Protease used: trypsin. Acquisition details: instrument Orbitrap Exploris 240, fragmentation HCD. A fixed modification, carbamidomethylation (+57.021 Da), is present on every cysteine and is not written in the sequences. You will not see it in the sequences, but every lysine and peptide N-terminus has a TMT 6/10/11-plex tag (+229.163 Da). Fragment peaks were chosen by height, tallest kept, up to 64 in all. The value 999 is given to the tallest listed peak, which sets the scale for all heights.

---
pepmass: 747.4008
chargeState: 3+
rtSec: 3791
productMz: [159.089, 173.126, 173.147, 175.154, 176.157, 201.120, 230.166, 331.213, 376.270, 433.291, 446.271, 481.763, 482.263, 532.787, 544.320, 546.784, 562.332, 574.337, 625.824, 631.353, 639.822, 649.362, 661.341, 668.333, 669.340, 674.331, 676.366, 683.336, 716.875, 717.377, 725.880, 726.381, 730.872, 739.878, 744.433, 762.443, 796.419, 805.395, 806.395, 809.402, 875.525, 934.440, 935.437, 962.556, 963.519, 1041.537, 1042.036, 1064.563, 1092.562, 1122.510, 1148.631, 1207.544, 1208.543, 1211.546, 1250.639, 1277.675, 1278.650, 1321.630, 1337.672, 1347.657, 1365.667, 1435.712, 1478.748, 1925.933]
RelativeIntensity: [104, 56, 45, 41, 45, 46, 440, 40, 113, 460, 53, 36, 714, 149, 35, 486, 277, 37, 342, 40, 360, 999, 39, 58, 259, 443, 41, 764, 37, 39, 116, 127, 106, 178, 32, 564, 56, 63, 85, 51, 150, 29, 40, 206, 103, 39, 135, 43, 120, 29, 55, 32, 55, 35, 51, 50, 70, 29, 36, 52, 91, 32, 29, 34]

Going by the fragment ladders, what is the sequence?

The precursor ion at m/z 747.4008 carries charge 3+, so its neutral mass is 2239.181 Da.

Here is the y series, read from the C-terminus and starting from water plus a proton (19.018):
y1 376.270: +357.252 = K(+229.16)
y2 433.291: +57.021 = G
y3 562.332: +129.041 = E
y4 649.362: +87.030 = S
y5 762.443: +113.081 = L/I
y6 875.525: +113.082 = L/I
y7 962.556: +87.031 = S
y8 1148.631: +186.075 = W
y9 1277.675: +129.044 = E
Subtracting the last y ion from MH+: 962.51 = a gap, left open

b fragments, read from the N-terminus, starting with one proton (1.007):
b1 331.213: +330.206 = T with the terminal +229.16
b(n) 963.519: +632.306 = a gap, left open
b(n) 1092.562: +129.043 = E
b(n) 1365.667: +273.105 = possibly C(+57.02) + L/I, or S + W
b(n) 1478.748: +113.081 = L/I

Result: T<gap 632.306>EWSLLSEGK, incomplete where a mass is shown. Mass does not tell L from I, so L stands for either.

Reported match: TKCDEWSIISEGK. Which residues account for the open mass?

632.306: K[TMT6plex]C[Carbamidomethyl]D, 632.315 by calculation
The whole peptide comes to 2239.213 Da, against 2239.181 measured.

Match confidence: confident
Matched peaks: 376.270 y1, 433.291 y2, 562.332 y3, 649.362 y4, 762.443 y5, 875.525 y6, 962.556 y7, 1148.631 y8, 1277.675 y9, 331.213 b1, 963.519 b4, 482.263 b4++, 1092.562 b5, 546.784 b5++, 639.822 b6++, 1365.667 b7, 683.336 b7++, 1478.748 b8, 739.878 b8++, 796.419 b9++, 544.320 y3-H2O, 631.353 y4-H2O, 744.433 y5-H2O, 1347.657 b7-H2O, 674.331 b7-H2O++, 730.872 b8-H2O++, 1064.563 a5, 1337.672 a7, 173.126 SI-CO internal, 201.120 SI internal, 159.089 imm. W, 230.166 whole tag